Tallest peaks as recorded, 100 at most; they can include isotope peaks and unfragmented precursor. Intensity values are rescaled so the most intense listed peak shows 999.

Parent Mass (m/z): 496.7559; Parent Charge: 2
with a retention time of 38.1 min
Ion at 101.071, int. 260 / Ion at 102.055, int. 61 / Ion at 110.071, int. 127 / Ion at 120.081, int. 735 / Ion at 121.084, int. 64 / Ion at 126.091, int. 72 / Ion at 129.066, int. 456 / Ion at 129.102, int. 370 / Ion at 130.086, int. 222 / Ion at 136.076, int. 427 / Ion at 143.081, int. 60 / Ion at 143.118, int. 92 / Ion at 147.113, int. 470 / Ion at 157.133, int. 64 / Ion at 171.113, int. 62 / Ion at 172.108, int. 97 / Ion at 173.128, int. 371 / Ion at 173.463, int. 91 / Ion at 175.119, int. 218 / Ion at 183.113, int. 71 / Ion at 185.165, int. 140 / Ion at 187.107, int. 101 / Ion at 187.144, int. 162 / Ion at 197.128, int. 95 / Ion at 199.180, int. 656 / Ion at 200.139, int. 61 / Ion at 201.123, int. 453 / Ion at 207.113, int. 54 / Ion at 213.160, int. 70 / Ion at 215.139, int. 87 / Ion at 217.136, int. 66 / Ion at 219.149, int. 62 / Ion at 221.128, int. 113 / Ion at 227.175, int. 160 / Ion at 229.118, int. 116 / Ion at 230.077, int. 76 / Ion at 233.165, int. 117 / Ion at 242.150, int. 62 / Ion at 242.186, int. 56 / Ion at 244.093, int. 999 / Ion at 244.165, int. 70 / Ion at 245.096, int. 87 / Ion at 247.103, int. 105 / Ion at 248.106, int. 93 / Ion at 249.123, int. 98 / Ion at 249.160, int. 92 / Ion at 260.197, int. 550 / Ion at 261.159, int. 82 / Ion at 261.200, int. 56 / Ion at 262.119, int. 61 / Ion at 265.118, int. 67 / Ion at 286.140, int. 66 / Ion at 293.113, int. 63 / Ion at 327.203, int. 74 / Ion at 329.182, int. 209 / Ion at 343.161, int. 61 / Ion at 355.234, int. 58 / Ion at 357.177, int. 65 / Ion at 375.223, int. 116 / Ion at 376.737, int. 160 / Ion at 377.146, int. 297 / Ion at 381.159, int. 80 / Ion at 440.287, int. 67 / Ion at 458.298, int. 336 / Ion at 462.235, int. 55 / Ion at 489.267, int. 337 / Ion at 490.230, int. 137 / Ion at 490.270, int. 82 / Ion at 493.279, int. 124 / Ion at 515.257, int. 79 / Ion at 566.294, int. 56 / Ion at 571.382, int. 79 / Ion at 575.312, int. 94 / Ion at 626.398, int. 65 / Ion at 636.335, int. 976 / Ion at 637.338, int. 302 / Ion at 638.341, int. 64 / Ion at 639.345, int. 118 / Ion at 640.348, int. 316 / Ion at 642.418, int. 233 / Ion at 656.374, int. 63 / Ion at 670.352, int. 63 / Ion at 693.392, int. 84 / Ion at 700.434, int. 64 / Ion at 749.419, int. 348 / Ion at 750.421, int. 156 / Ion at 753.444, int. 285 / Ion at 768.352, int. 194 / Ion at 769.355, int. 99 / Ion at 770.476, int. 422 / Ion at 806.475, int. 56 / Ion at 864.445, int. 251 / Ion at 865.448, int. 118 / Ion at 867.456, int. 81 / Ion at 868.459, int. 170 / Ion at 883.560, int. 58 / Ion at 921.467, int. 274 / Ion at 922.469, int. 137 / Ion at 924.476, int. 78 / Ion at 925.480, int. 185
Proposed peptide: AGDLFNDIK
Certainty: high, 99%
Modifications: none; Monoisotopic mass: 991.4975 Da; Precursor mass error: -0.2 ppm; Bond coverage: 8 of 8; Neutral mass: 991.497 Da; Order taken from the database: none
Ion assignments: 101.071 a2, 120.081 F immonium, 121.084 F immonium M+1, 129.066 b2, 129.102 y1-H2O, 130.086 y1-NH3, 147.113 y1, 242.186 y2-H2O, 244.093 b3, 245.096 b3 M+1, 260.197 y2, 261.200 y2 M+1, 286.140 int. GDL, 329.182 a4, 343.161 int. NDI, 357.177 b4, 375.223 y3, 377.146 int. FND, 489.267 y4, 490.230 int. DLFN, 490.270 y4 M+1, 636.335 y5, 637.338 y5 M+1, 638.341 y5 M+2, 749.419 y6, 750.421 y6 M+1, 864.445 y7, 865.448 y7 M+1, 921.467 y8, 922.469 y8 M+1

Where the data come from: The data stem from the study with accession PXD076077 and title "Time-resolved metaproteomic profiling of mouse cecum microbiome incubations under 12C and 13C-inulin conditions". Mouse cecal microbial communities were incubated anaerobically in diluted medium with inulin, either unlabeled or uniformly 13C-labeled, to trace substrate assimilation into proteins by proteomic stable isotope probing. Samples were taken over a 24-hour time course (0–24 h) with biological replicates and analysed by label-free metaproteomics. The proteins had been digested by trypsin. The peptide ions were fragmented by HCD; the mass spectrometer was Orbitrap Fusion.